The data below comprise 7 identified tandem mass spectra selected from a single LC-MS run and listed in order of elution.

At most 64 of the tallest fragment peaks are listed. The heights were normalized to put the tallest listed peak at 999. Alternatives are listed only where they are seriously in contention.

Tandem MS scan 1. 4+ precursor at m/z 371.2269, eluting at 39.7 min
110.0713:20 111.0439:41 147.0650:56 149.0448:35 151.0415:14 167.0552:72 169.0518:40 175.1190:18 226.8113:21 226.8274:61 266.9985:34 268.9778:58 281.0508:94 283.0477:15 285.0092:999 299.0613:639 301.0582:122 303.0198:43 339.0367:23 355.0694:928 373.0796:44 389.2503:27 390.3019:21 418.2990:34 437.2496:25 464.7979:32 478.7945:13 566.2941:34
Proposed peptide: [TMTpro]-EGRVPLHTLR
Est. probability: 90%
Monoisotopic mass: 1480.8799 Da | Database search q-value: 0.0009
Fragment matches: [(389.2503, "y3"), (110.0713, "Imm-H"), (175.1190, "y1"), (478.7945, "b6²⁺")]

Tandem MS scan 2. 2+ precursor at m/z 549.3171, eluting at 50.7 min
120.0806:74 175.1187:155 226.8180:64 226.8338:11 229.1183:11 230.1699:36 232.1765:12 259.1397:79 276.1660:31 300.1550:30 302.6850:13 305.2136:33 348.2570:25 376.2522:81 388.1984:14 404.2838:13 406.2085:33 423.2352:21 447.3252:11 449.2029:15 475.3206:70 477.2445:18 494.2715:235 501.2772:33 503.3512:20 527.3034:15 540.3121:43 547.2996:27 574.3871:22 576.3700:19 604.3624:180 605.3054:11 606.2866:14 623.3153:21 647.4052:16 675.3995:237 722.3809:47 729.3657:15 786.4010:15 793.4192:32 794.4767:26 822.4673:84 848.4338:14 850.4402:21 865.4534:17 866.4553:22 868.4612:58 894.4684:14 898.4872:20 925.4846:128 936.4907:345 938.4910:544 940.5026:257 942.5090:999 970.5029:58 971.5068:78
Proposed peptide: [TMTpro]-AVEAFTR
Est. probability: 99%
Monoisotopic mass: 1096.6201 Da | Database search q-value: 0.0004
Fragment matches: [(675.3995, "b4"), (494.2715, "y4"), (604.3624, "b3"), (175.1187, "y1"), (822.4673, "b5"), (376.2522, "b1"), (259.1397, "y2-NH3"), (120.0806, "Imm-F"), (475.3206, "b2"), (722.3809, "y6"), (540.3121, "precursor-H2O²⁺"), (305.2136, "cleaved tag"), (406.2085, "y3-NH3"), (276.1660, "y2"), (300.1550, "int(VEA)"), (794.4767, "a5"), (348.2570, "a1"), (423.2352, "y3"), (623.3153, "y5"), (576.3700, "a3"), (477.2445, "y4-NH3"), (647.4052, "a4"), (449.2029, "int(EAFT)"), (606.2866, "y5-NH3"), (605.3054, "y5-H2O"), (447.3252, "a2")]

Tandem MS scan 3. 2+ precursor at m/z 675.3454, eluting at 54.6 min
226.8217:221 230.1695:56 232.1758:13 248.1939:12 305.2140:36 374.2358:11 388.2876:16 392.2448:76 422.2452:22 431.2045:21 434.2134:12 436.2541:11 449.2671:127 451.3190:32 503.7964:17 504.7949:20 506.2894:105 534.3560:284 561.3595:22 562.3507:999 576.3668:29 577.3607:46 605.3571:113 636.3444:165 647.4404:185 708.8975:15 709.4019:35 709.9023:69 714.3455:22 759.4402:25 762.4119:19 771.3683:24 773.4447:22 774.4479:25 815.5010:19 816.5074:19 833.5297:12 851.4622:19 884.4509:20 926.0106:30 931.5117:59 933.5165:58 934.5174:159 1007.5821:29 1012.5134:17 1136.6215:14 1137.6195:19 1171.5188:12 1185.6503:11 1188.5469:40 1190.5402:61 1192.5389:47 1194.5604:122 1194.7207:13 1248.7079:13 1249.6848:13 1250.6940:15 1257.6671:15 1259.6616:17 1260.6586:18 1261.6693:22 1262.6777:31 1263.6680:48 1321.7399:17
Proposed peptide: [TMTpro]-MYDGIQYR
Est. probability: 90%
Monoisotopic mass: 1348.6770 Da | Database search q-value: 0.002
Fragment matches: [(636.3444, "y5"), (305.2140, "cleaved tag"), (771.3683, "b4"), (714.3455, "b3"), (884.4509, "b5"), (1012.5134, "b6"), (436.2541, "b1")]

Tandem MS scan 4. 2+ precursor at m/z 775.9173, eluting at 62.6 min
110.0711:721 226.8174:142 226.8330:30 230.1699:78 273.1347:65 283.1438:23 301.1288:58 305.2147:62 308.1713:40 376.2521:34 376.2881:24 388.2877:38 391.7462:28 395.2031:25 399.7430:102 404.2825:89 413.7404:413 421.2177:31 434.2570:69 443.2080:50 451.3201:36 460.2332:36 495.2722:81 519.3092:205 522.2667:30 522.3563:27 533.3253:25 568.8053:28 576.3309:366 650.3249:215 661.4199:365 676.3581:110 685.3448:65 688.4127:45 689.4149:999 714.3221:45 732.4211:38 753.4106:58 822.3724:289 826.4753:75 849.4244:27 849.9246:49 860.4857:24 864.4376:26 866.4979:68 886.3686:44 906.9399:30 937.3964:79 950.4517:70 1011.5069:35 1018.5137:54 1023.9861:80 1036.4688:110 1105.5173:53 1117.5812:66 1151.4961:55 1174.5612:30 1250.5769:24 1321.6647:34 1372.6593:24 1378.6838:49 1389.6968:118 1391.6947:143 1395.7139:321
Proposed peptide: [TMTpro]-EVGYLPQPMGR
Est. probability: 90%
Monoisotopic mass: 1549.8247 Da | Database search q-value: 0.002
Fragment matches: [(434.2570, "b1"), (866.4979, "b5"), (1117.5812, "y10"), (685.3448, "y6"), (305.2147, "cleaved tag"), (753.4106, "b4"), (1018.5137, "y9"), (443.2080, "y4-NH3"), (460.2332, "y4"), (533.3253, "b2")]
Apparently also in the isolation window: [TMTpro]-VDGLHYFSDNK[TMTpro]DVDGDQTYM[Oxidation]R [z=4] - b2 519.3092, b3 576.3309, b4 689.4149, y5 714.3221, b5 826.4753, y7 886.3686

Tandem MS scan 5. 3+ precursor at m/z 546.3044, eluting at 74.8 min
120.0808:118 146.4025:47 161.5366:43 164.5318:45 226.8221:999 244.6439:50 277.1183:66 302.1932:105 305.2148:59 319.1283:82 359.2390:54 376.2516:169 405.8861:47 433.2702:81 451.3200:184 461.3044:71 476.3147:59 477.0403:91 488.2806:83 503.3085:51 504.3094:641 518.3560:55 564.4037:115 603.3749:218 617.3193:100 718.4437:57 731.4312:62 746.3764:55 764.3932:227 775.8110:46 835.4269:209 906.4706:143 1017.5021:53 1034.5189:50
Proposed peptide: [TMTpro]-AQVQAAFEEIAR
Est. probability: 99%
Monoisotopic mass: 1635.8905 Da | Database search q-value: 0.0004
Fragment matches: [(504.3094, "b2"), (764.3932, "y6"), (603.3749, "b3"), (835.4269, "y7"), (376.2516, "b1"), (906.4706, "y8"), (120.0808, "Imm-F"), (617.3193, "y5"), (488.2806, "y4"), (277.1183, "int(FE)"), (731.4312, "b4"), (305.2148, "cleaved tag"), (476.3147, "a2"), (746.3764, "y6-H2O"), (359.2390, "y3"), (1017.5021, "y9-NH3"), (1034.5189, "y9"), (244.6439, "y4²⁺")]

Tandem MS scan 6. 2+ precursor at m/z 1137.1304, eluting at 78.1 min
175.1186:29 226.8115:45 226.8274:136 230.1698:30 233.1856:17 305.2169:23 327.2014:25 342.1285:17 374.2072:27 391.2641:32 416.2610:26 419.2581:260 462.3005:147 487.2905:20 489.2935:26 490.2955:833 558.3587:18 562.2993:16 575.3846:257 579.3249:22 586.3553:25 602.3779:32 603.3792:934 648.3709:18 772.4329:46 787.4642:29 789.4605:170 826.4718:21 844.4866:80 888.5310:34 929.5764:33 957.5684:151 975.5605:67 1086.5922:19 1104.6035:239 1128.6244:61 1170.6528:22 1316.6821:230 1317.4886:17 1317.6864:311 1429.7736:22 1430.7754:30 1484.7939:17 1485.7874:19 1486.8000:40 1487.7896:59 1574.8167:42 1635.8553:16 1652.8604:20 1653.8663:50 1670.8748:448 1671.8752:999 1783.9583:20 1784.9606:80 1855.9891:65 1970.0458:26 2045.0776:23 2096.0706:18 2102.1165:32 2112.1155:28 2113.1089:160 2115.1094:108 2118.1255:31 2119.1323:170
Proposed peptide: [TMTpro]-NAIPSGIPDESVPLYLQR
Est. probability: 99%
Monoisotopic mass: 2272.2388 Da | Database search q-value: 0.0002
Fragment matches: [(603.3792, "b3"), (490.2955, "b2"), (1670.8748, "y15"), (1317.6864, "y11 M+1"), (419.2581, "b1"), (575.3846, "a3"), (1104.6035, "y9"), (1316.6821, "y11"), (789.4605, "y6"), (957.5684, "b7"), (462.3005, "a2"), (844.4866, "b6"), (975.5605, "y8"), (1128.6244, "precursor-NH3²⁺"), (772.4329, "y6-NH3"), (1486.8000, "y13"), (888.5310, "y7"), (929.5764, "a7"), (391.2641, "a1"), (1430.7754, "y12 M+1"), (787.4642, "b5"), (175.1186, "y1"), (374.2072, "int(PLY)"), (416.2610, "y3"), (586.3553, "b3-NH3"), (305.2169, "cleaved tag"), (579.3249, "y4"), (1429.7736, "y12"), (826.4718, "b6-H2O"), (487.2905, "int(PLYL)"), (1783.9583, "y16"), (1652.8604, "y15-H2O"), (1086.5922, "y9-H2O"), (1485.7874, "b12 M+1"), (1484.7939, "b12"), (342.1285, "int(PDE)"), (562.2993, "y4-NH3")]

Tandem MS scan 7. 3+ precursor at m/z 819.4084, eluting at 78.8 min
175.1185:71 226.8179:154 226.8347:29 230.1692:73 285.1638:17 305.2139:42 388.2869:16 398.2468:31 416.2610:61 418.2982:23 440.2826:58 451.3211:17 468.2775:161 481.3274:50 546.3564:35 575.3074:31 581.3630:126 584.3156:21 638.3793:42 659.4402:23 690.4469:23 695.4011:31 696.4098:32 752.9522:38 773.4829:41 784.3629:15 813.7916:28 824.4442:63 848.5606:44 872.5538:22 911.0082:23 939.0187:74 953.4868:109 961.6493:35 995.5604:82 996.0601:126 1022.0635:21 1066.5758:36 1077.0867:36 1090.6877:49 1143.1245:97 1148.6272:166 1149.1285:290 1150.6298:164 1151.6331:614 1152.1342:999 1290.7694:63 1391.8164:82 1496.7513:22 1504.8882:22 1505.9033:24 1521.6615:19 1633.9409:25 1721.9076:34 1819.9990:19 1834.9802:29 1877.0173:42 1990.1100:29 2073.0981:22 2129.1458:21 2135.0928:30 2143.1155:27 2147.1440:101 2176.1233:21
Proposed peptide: [TMTpro]-IQINVPEDNDMVLGM[Oxidation]YER
Est. probability: 85%
Monoisotopic mass: 2455.2048 Da | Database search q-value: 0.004
Fragment matches: [(175.1185, "y1"), (305.2139, "cleaved tag"), (773.4829, "b4"), (546.3564, "b2"), (418.2982, "b1"), (659.4402, "b3"), (872.5538, "b5"), (784.3629, "y6")]
Apparently also in the isolation window: [TMTpro]-YLGGEELTEAEIK[TMTpro]GALR [z=3] - y4 416.2610, b2 581.3630, b3 638.3793, b4 695.4011, b5 824.4442, y5 848.5606, b6 953.4868, y6 961.6493, b7 1066.5758, y7 1090.6877, y9 1290.7694, y10 1391.8164, b11 1496.7513, y12 1633.9409, y14 1819.9990, y15 1877.0173, y16 1990.1100

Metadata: Protease used: trypsin. The instrument used was Orbitrap Fusion Lumos.